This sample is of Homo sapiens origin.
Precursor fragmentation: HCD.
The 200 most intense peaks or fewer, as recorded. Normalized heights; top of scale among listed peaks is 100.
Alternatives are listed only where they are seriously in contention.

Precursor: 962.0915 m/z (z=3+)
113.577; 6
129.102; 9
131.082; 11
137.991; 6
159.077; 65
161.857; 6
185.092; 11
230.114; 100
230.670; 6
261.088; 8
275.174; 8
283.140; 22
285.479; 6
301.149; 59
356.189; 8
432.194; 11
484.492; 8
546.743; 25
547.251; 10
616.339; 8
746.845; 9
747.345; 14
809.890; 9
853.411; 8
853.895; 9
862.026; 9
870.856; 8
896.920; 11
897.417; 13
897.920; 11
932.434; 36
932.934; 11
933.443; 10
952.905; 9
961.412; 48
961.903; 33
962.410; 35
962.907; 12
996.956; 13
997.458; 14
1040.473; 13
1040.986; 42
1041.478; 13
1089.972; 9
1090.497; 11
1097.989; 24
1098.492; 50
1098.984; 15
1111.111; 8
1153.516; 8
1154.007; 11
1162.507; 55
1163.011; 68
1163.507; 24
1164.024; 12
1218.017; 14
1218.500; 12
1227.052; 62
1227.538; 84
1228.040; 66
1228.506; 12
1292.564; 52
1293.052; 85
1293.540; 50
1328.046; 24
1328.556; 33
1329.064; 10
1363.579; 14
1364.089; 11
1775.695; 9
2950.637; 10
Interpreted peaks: 275.17 is y2, 616.34 is y5, 1090.50 is y10, 809.89 is y15^2, 853.41 is y16^2, 896.92 is y17^2, 932.43 is y18^2, 996.96 is y19^2, 1040.47 is y20^2, 1097.99 is y21^2, 1162.51 is y22^2, 1227.05 is y23^2, 1292.56 is y24^2, 1328.05 is y25^2, 1363.58 is y26^2, 159.08 is b2, 230.11 is b3, 301.15 is b4, 432.19 is b5, 129.10 is y1-18, 1153.52 is y22-18^2, 1218.02 is y23-18^2, 1218.50 is y23-17^2, 283.14 is b4-18, 131.08 is a2, 261.09 is ME internal, 356.19 is NLQ internal, 897.42 is y17^2 iso1, 897.92 is y17^2 iso2, 932.93 is y18^2 iso1, 933.44 is y18^2 iso2, 997.46 is y19^2 iso1, 1098.49 is y21^2 iso1, 1154.01 is y22-18^2 iso1, 1163.01 is y22^2 iso1, 1163.51 is y22^2 iso2, 1328.56 is y25^2 iso1, 1329.06 is y25^2 iso2, 1364.09 is y26^2 iso1
Candidate peptides:
* SAAAMEEDSEASSSRIGDSSQGDNNLQK: confident
Precursor mass error: +3.5 ppm
Share of listed intensity explained: 58%
Bond coverage: 15 of 27
Source protein: Ubiquitin-protein ligase E3A (UBE3A, Q05086)
Location: 199-226
Protein's organism: Homo sapiens
Neutral mass: 2883.253 Da
Order taken from the database: S1-A2, S14-D18, S19-D23, N24-L26, Q27-K28